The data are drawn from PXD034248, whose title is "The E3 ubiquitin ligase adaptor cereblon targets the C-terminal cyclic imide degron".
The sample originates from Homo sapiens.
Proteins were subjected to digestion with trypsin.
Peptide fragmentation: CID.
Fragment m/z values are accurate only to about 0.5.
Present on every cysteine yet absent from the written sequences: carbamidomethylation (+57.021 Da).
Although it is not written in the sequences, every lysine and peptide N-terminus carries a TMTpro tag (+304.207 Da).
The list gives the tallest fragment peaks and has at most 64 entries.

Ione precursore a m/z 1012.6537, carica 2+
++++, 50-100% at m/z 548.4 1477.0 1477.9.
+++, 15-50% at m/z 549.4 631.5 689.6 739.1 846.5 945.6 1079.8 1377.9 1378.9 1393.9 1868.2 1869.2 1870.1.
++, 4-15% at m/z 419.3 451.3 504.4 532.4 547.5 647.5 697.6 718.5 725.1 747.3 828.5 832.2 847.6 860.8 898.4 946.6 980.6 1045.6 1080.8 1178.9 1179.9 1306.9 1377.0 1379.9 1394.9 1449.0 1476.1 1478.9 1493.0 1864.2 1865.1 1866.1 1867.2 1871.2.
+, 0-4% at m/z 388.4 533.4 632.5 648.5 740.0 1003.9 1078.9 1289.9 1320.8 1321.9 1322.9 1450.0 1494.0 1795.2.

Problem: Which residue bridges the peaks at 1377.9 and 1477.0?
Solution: The observed gap, 99.1, agrees with the residue mass of valine (V), 99.1.

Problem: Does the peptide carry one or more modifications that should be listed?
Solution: No, there is none to report.

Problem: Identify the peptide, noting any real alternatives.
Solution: GGIVSQVKVPK
Match probability: 99%

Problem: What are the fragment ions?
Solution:
y1: 451.3
y2: 548.4
y3: 647.5
y4: 1079.8
y5: 1178.9
y6: 1306.9
y7: 1393.9
y7(2+): 697.6
y8: 1493.0
y8(2+): 747.3
y10(2+): 832.2
b2: 419.3
b3: 532.4
b4: 631.5
b5: 718.5
b6: 846.5
b7: 945.6
b8: 1377.9
b8(2+): 689.6
b9: 1477.0
b9(2+): 739.1
y6-17: 1289.9
y7-17: 1377.0
y8-17: 1476.1
b6-18: 828.5
a3: 504.4
a9: 1449.0
p-18(2+): 1003.9
b3 13C: 533.4
y2 13C: 549.4
b4 13C: 632.5
y3 13C: 648.5
b6 13C: 847.6
b7 13C: 946.6
y4 13C: 1080.8
y5 13C: 1179.9
b8 13C: 1378.9
y7 13C: 1394.9
b9 13C: 1477.9
y8 13C: 1494.0

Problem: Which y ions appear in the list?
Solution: y1, y2, y3, y4, y5, y6, y7, y8 and y10.

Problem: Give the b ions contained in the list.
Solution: b2, b3, b4, b5, b6, b7, b8 and b9.

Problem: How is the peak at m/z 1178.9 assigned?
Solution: m/z 1178.9 is labelled y5, which refers to the last 5 residues (VKVPK), charge 1+.